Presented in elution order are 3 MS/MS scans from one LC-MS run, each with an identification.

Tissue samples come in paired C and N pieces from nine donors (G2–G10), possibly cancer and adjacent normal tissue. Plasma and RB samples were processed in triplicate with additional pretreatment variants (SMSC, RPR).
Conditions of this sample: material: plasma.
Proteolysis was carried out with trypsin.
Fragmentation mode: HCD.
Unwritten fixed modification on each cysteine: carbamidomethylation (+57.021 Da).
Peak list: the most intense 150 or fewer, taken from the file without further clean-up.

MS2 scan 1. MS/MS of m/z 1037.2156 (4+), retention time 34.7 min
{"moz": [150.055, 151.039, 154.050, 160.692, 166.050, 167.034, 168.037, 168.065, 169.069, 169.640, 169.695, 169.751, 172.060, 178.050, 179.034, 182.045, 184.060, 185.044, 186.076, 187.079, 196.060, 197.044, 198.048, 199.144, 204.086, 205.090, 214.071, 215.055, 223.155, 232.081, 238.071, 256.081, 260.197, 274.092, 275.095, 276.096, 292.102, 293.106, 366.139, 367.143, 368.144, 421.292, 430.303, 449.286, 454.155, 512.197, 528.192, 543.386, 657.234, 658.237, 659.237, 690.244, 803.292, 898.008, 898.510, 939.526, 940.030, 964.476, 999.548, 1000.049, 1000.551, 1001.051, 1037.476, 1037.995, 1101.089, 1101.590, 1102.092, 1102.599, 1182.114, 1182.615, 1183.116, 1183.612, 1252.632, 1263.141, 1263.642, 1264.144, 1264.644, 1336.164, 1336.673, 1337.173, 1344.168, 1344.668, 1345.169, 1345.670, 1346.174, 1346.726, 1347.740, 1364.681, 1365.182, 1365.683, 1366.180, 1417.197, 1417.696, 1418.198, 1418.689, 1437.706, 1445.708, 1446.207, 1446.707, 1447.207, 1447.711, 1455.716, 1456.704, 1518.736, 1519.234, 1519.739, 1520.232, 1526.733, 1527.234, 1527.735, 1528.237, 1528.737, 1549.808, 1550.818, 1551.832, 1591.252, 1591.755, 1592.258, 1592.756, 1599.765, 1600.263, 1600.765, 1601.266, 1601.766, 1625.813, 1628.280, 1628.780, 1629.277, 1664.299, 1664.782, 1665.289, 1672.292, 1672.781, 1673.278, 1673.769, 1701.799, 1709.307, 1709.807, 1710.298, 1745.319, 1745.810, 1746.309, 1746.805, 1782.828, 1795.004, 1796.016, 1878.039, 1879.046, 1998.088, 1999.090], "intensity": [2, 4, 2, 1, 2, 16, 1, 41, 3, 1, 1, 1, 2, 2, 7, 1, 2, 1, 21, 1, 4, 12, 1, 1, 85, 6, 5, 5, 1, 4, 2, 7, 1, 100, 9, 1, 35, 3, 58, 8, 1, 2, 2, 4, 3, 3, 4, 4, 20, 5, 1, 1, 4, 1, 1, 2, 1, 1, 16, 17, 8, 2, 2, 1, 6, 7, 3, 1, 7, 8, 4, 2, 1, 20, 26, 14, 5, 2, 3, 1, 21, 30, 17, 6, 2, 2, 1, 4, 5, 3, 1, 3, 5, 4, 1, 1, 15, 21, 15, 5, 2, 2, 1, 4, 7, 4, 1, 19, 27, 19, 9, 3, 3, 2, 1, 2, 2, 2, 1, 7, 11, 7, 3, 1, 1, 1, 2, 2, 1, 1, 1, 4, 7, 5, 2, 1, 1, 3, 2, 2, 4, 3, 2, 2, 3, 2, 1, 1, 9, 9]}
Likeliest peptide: VVLHPN[+2350.8304]YSQVDIGLIK
ID confidence: probable, 90%
Also possible: none
Monoisotopic mass: 4144.8343 Da | Bond coverage: 5 of 15
Peak annotations: [(168.07, "HexNAc-2H2O oxonium"), (169.07, "HexNAc-2H2O oxonium M+1"), (186.08, "HexNAc-H2O oxonium"), (187.08, "HexNAc-H2O oxonium M+1"), (199.14, "b2"), (204.09, "HexNAc oxonium"), (205.09, "HexNAc oxonium M+1"), (260.20, "y2"), (274.09, "NeuAc-H2O oxonium"), (275.10, "NeuAc-H2O oxonium M+1"), (276.10, "NeuAc-H2O oxonium M+2"), (292.10, "NeuAc oxonium"), (293.11, "NeuAc oxonium M+1"), (366.14, "HexHexNAc oxonium"), (367.14, "HexHexNAc oxonium M+1"), (368.14, "HexHexNAc oxonium M+2"), (421.29, "a4"), (430.30, "y4"), (449.29, "b4"), (512.20, "HexHexNAcFuc oxonium"), (528.19, "Hex2HexNAc oxonium"), (543.39, "y5"), (657.23, "HexHexNAcNeuAc oxonium"), (658.24, "HexHexNAcNeuAc oxonium M+1"), (659.24, "HexHexNAcNeuAc oxonium M+2"), (898.01, "Y0²⁺"), (898.51, "Y0²⁺ M+1"), (999.55, "Y1²⁺"), (1000.05, "Y1²⁺ M+1"), (1000.55, "Y1²⁺ M+2"), (1001.05, "Y1²⁺ M+3"), (1101.09, "Y2²⁺"), (1101.59, "Y2²⁺ M+1"), (1102.09, "Y2²⁺ M+2"), (1102.60, "Y2²⁺ M+3"), (1182.11, "Y3²⁺"), (1182.62, "Y3²⁺ M+1"), (1183.12, "Y3²⁺ M+2"), (1183.61, "Y3²⁺ M+3"), (1252.63, "b11"), (1263.14, "Y4²⁺"), (1263.64, "Y4²⁺ M+1"), (1264.14, "Y4²⁺ M+2"), (1264.64, "Y4²⁺ M+3"), (1344.17, "Y5²⁺"), (1344.67, "Y5²⁺ M+1"), (1345.17, "Y5²⁺ M+2"), (1345.67, "Y5²⁺ M+3"), (1346.73, "y12"), (1347.74, "y12 M+1"), (1795.00, "Y0"), (1796.02, "Y0 M+1"), (1998.09, "Y1"), (1999.09, "Y1 M+1")]

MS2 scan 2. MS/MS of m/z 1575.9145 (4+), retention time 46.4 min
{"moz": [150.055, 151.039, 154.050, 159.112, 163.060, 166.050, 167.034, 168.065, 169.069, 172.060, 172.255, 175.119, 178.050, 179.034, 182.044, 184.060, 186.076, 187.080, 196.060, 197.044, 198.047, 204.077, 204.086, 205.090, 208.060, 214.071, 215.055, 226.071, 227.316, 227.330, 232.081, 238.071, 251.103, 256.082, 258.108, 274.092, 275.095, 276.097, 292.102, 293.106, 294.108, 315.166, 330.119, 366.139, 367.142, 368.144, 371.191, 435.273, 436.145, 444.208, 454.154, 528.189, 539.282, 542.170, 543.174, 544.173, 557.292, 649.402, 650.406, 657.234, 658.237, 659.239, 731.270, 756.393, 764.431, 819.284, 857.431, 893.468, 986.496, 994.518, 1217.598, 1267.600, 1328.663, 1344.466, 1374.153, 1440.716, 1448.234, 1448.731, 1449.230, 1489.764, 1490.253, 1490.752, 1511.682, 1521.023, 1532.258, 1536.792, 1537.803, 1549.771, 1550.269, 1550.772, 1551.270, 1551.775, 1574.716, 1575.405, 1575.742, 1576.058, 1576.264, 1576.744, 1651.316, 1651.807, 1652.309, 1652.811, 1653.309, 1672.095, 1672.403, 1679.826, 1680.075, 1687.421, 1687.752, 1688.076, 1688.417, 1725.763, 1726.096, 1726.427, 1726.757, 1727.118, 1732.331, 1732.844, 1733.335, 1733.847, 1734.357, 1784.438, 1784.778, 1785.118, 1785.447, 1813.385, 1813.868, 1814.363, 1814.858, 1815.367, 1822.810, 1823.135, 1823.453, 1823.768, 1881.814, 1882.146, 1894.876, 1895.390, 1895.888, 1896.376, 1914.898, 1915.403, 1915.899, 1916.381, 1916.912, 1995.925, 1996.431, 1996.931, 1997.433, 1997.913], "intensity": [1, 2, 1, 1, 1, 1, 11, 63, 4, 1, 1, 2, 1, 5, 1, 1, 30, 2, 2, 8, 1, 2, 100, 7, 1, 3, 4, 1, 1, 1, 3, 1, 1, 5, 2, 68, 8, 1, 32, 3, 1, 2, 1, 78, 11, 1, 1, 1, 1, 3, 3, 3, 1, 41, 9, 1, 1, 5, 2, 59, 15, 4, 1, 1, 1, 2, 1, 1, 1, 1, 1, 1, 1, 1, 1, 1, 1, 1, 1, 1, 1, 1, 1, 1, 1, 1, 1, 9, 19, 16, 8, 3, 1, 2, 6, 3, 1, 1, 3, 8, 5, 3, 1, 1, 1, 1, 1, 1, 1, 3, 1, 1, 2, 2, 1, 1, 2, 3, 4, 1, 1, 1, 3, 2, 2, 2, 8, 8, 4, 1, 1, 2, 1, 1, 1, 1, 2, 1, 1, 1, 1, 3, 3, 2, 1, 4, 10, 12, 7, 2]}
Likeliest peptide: SVQEIQATFFYFTPNKTEDTIFLR carrying about 3405 Da of N-glycan of unsettled composition
ID confidence: probable, 90%
Also possible: none
Peak annotations: [(168.07, "HexNAc-2H2O oxonium"), (169.07, "HexNAc-2H2O oxonium M+1"), (175.12, "y1"), (186.08, "HexNAc-H2O oxonium"), (187.08, "HexNAc-H2O oxonium M+1"), (204.09, "HexNAc oxonium"), (205.09, "HexNAc oxonium M+1"), (258.11, "internal QE"), (274.09, "NeuAc-H2O oxonium"), (275.10, "NeuAc-H2O oxonium M+1"), (276.10, "NeuAc-H2O oxonium M+2"), (292.10, "NeuAc oxonium"), (293.11, "NeuAc oxonium M+1"), (294.11, "NeuAc oxonium M+2"), (315.17, "b3"), (366.14, "HexHexNAc oxonium"), (367.14, "HexHexNAc oxonium M+1"), (368.14, "HexHexNAc oxonium M+2"), (371.19, "internal QEI"), (435.27, "y3"), (444.21, "b4"), (528.19, "Hex2HexNAc oxonium"), (539.28, "b5-H2O"), (557.29, "b5"), (649.40, "y5"), (650.41, "y5 M+1"), (657.23, "HexHexNAcNeuAc oxonium"), (658.24, "HexHexNAcNeuAc oxonium M+1"), (659.24, "HexHexNAcNeuAc oxonium M+2"), (986.50, "b9-H2O"), (994.52, "y8"), (1549.77, "Y1²⁺"), (1550.27, "Y1²⁺ M+1"), (1550.77, "Y1²⁺ M+2"), (1551.27, "Y1²⁺ M+3"), (1651.32, "Y2²⁺"), (1651.81, "Y2²⁺ M+1"), (1652.31, "Y2²⁺ M+2"), (1652.81, "Y2²⁺ M+3"), (1732.33, "Y3²⁺"), (1732.84, "Y3²⁺ M+1"), (1733.34, "Y3²⁺ M+2"), (1733.85, "Y3²⁺ M+3")]

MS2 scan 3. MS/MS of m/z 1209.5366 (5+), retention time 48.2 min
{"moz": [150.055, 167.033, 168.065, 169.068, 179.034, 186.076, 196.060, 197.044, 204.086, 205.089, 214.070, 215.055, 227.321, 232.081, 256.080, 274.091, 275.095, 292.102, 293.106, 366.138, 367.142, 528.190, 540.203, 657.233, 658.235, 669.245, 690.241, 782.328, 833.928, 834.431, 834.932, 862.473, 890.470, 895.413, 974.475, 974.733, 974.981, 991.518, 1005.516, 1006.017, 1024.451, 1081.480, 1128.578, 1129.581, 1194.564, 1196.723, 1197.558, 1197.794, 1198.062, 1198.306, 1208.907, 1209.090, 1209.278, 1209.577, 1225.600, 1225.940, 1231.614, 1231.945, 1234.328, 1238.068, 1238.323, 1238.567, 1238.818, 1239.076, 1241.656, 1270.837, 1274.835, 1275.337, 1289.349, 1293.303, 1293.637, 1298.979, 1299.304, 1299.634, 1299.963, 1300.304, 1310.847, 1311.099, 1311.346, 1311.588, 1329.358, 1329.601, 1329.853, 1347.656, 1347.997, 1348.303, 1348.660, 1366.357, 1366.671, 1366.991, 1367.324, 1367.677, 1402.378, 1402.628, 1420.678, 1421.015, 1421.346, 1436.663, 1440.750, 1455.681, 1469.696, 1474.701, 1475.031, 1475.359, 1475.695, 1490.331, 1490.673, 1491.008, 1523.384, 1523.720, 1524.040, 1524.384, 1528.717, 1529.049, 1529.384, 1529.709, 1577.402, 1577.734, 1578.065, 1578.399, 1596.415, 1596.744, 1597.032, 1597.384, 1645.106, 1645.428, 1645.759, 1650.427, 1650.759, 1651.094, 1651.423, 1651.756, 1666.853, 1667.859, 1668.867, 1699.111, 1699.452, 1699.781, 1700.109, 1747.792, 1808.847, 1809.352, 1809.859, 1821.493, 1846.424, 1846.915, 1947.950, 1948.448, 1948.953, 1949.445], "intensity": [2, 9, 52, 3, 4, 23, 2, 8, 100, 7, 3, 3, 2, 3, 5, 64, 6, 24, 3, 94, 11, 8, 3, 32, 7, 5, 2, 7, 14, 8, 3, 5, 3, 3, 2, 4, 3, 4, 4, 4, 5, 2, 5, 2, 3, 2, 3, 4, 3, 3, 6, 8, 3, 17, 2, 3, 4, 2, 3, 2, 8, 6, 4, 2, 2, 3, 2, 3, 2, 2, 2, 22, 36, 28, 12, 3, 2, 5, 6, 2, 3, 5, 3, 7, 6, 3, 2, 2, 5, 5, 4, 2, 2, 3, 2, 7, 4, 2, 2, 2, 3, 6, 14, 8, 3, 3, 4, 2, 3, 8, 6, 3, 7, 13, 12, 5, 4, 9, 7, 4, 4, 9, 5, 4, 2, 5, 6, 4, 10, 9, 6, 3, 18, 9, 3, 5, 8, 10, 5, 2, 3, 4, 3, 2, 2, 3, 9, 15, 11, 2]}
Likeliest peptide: ADTHDEILEGLNFN[+2350.8304]LTEIPEAQIHEGFQELLR as its M+1 isotope
ID confidence: probable, 90%
Also possible: none
Monoisotopic mass: 6041.6469 Da | Bond coverage: 16 of 31
Peak annotations: [(168.07, "HexNAc-2H2O oxonium"), (169.07, "HexNAc-2H2O oxonium M+1"), (186.08, "HexNAc-H2O oxonium"), (204.09, "HexNAc oxonium"), (205.09, "HexNAc oxonium M+1"), (274.09, "NeuAc-H2O oxonium"), (275.10, "NeuAc-H2O oxonium M+1"), (292.10, "NeuAc oxonium"), (293.11, "NeuAc oxonium M+1"), (366.14, "HexHexNAc oxonium"), (367.14, "HexHexNAc oxonium M+1"), (528.19, "Hex2HexNAc oxonium"), (540.20, "b5"), (657.23, "HexHexNAcNeuAc oxonium"), (658.24, "HexHexNAcNeuAc oxonium M+1"), (669.25, "b6"), (782.33, "b7"), (833.93, "y14²⁺"), (834.43, "y14²⁺ M+1"), (834.93, "y14²⁺ M+2"), (862.47, "y7"), (890.47, "y15²⁺"), (895.41, "b8"), (991.52, "y8"), (1005.52, "y17²⁺"), (1006.02, "y17²⁺ M+1"), (1024.45, "b9"), (1081.48, "b10"), (1128.58, "y9"), (1129.58, "y9 M+1"), (1194.56, "b11"), (1241.66, "y10"), (1298.98, "Y1³⁺"), (1299.30, "Y1³⁺ M+1"), (1299.63, "Y1³⁺ M+2"), (1299.96, "Y1³⁺ M+3"), (1347.66, "Y1+Fuc³⁺"), (1348.00, "Y1+Fuc³⁺ M+1"), (1366.67, "Y2³⁺"), (1420.68, "Y3³⁺"), (1421.02, "Y3³⁺ M+1"), (1421.35, "Y3³⁺ M+2"), (1440.75, "y12"), (1455.68, "b13"), (1474.70, "Y4³⁺"), (1475.03, "Y4³⁺ M+1"), (1475.36, "Y4³⁺ M+2"), (1475.70, "Y4³⁺ M+3"), (1528.72, "Y5³⁺"), (1529.05, "Y5³⁺ M+1"), (1529.38, "Y5³⁺ M+2"), (1529.71, "Y5³⁺ M+3"), (1666.85, "y14"), (1667.86, "y14 M+1"), (1668.87, "y14 M+2"), (1846.42, "Y0²⁺"), (1846.92, "Y0²⁺ M+1"), (1947.95, "Y1²⁺"), (1948.45, "Y1²⁺ M+1"), (1948.95, "Y1²⁺ M+2"), (1949.45, "Y1²⁺ M+3")]